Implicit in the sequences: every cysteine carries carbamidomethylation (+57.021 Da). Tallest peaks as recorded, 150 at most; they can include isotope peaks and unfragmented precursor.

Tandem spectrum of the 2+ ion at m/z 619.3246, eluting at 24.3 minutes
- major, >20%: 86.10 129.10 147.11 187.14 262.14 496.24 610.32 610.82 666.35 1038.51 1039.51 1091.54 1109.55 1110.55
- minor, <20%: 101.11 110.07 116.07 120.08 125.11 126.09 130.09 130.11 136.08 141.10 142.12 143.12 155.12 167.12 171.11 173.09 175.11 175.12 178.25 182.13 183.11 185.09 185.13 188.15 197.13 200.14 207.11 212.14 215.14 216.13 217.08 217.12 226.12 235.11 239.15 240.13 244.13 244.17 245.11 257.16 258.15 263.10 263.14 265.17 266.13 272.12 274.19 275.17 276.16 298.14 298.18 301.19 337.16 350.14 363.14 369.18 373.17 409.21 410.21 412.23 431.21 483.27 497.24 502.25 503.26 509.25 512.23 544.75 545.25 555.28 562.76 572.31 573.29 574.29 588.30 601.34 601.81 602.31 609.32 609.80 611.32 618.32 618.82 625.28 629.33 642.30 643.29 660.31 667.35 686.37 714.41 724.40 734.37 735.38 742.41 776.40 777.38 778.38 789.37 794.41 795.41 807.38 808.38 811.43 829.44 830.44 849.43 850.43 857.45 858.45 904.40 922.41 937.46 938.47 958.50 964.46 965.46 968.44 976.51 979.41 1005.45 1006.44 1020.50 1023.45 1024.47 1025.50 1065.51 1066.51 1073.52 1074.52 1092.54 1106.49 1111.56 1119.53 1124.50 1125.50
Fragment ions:
| m/z | ion |
|---|---|
| 86.10 | imm L/I |
| 101.11 | a1 |
| 129.10 | y1-18 |
| 130.09 | y1-17 |
| 130.11 | y1-18+i |
| 136.08 | imm Y |
| 147.11 | y1 |
| 239.15 | b2-18 |
| 240.13 | b2-17 |
| 244.13 | y2-18 |
| 245.11 | y2-17 |
| 257.16 | b2 |
| 262.14 | y2 |
| 263.14 | y2+i |
| 350.14 | int YAD |
| 496.24 | y4 |
| 497.24 | y4+i |
| 555.28 | y9^2 |
| 610.32 | precursor-18^2 |
| 610.82 | precursor-17^2 |
| 611.32 | precursor-17^2+i |
| 714.41 | a6 |
| 724.40 | b6-18 |
| 742.41 | b6 |
| 849.43 | y7-17 |
| 850.43 | y7-17+i |
| 958.50 | b8-18 |
| 964.46 | y8-17 |
| 965.46 | y8-17+i |
| 976.51 | b8 |
| 1073.52 | b9-18 |
| 1074.52 | b9-17 |
| 1091.54 | b9 |
| 1092.54 | b9+i |
| 1109.55 | y9 |
| 1110.55 | y9+i |
| 1111.56 | y9+2i |
Ranked matches:
1. KQDKLEYADK	95%
Modifications: none | Molecular formula: C54H88N14O19 | Theoretical neutral mass: 1236.6350 Da | Matched intensity: 40% | Bond coverage: 5 of 9 | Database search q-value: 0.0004 | Stretches of unproven order: D3-E6, Y7-A8

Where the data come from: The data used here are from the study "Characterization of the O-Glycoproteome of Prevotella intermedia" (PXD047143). Taxon: Prevotella intermedia ATCC 25611 = DSM 20706. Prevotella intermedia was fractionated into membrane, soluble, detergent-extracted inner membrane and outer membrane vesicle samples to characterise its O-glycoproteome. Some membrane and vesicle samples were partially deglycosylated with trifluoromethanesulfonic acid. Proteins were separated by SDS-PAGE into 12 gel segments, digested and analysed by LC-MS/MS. The sample: strain: ATCC 25611. Peptides were generated by digestion with trypsin. The instrument was Orbitrap Fusion Lumos.